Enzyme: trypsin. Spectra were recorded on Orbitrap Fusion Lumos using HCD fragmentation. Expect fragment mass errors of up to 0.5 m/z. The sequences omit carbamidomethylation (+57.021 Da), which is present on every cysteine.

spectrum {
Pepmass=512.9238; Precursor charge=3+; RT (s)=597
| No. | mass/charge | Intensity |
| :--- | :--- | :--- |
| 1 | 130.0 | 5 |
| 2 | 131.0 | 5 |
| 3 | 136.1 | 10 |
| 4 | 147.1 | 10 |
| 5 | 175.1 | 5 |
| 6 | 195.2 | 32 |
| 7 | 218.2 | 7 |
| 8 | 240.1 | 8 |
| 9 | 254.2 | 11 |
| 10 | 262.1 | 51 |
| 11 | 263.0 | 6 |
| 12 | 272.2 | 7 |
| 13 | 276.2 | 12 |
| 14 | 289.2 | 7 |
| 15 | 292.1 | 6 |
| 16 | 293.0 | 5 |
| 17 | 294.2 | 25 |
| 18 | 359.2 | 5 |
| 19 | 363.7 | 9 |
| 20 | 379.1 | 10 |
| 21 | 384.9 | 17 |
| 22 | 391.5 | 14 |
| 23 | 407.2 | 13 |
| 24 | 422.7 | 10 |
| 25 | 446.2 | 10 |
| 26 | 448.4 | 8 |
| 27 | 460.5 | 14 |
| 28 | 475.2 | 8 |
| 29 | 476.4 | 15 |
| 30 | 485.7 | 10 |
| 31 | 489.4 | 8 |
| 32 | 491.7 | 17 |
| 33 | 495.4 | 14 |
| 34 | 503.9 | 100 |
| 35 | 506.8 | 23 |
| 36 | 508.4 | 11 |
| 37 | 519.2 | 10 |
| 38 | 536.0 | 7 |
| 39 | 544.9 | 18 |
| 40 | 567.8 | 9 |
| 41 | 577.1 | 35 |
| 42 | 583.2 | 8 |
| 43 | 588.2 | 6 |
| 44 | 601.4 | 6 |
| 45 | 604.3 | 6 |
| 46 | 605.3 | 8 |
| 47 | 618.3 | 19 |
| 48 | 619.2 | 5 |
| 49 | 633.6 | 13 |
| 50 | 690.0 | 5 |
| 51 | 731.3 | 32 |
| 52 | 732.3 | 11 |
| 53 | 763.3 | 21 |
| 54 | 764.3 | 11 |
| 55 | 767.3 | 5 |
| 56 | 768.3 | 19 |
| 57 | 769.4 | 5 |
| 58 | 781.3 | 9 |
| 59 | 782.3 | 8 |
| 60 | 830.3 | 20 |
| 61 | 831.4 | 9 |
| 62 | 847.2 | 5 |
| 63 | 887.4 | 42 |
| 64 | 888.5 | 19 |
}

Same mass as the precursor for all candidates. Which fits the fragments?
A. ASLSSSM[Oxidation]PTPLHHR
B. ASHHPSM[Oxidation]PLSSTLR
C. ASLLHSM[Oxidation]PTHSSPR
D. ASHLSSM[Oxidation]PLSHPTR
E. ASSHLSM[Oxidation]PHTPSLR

C: ASLLHSM[Oxidation]PTHSSPR. How many b and y ions does each candidate match? 6 for A, 7 for B, 16 for C, 5 for D and 4 for E.

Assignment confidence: 0.99
Peak identities: 262.1 b5++; 577.1 y10++; 391.5 y7++; 460.5 y12+++; 633.6 y11++ or b12++; 508.4 y9++; 254.2 b3-H2O or y2-H2O; 422.7 y11+++ or b12+++; 446.2 y4; 379.1 b7++ or y10-H2O+++; 781.3 y7; 583.2 y5; 489.4 y13+++; 292.1 y5++; 175.1 y1; 359.2 y3; 690.0 y12++